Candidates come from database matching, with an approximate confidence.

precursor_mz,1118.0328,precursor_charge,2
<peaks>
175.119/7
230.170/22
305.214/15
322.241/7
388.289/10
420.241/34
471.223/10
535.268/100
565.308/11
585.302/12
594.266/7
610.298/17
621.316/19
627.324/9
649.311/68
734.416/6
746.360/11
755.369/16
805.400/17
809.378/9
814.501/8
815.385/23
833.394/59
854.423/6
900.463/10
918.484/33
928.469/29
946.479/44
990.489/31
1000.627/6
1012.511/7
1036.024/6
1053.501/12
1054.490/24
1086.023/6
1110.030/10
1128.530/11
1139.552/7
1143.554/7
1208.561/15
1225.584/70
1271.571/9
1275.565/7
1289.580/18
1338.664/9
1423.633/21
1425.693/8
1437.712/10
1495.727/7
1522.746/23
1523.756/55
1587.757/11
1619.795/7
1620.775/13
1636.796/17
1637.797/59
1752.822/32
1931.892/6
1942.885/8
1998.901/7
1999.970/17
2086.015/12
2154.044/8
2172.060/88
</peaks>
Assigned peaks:
m/z 1289.580: y11
m/z 420.241: b1
m/z 535.268: b2
m/z 649.311: b3
m/z 746.360: b4
m/z 833.394: b5
m/z 946.479: b6
m/z 2086.015: b16
m/z 1271.571: y11-H2O
m/z 815.385: b5-H2O
m/z 928.469: b6-H2O
m/z 1139.552: b8-NH3
m/z 621.316: a3
m/z 805.400: a5
m/z 918.484: a6
m/z 627.324: int(PFERP)
m/z 305.214: tag ion
Top hit: [+304.2071]-DDNPSLP[+15.9949]PFERPEAEAM, 30%; or [+304.2071]-DDNPSLPP[+15.9949]FERPEAEAM, 25%; or [+304.2071]-DDNPSLPPFERP[+15.9949]EAEAM, 20%
These differ only in where the modification sits.

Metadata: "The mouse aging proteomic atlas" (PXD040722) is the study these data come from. Species: Mus musculus. Recorded for this sample: strain: C57BL/6J; genotype: wild type; mixed in run: ages 6, 15, 24 and 30 months. Protease used: trypsin. Instrument | Orbitrap Fusion Lumos.